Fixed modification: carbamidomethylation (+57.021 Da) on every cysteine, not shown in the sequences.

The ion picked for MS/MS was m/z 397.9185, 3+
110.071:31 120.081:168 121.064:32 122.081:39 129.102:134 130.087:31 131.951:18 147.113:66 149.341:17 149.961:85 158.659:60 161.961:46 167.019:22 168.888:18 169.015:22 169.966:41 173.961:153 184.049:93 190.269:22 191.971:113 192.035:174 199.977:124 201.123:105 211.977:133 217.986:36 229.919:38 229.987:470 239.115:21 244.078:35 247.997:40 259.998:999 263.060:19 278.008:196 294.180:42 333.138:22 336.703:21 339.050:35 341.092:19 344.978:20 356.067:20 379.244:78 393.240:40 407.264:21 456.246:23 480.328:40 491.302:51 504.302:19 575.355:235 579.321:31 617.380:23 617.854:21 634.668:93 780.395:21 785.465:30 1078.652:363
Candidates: {"LPLRHPALFK": "high"}
Chemical formula: C58H94N16O11
Theoretical neutral mass: 1190.7288 Da
Precursor mass error: +4.1 ppm
Share of listed intensity explained: 27%
Bonds covered: 7 of 9
Measured neutral mass: 1190.734 Da
Peptide ends: one end was not made by the enzyme
Residues whose order the peaks leave open: L3-R4, P6-A7
Identified fragments:
mz,ion
1078.652,y9
575.355,y5
120.081,immonium F
129.102,y1-H2O
147.113,y1
491.302,y8^2+
294.180,y2
480.328,b4
393.240,b7^2+
130.087,y1-NH3
110.071,immonium H
785.465,b7
617.380,b5
407.264,y3
504.302,internal PLRH

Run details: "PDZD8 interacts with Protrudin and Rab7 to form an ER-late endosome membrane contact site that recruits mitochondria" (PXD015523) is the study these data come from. The sample was prepared from Homo sapiens. Conditions of this sample: strain: HCT116; material: cells; treatment: DSP crosslinking; extract: immunoprecipitation, on-bead tryptic digest. Digestion of the proteins employed trypsin. The mass spectrometer was Q Exactive Plus. Fragment peaks have been charge-reduced to 1+ wherever their charge could be determined.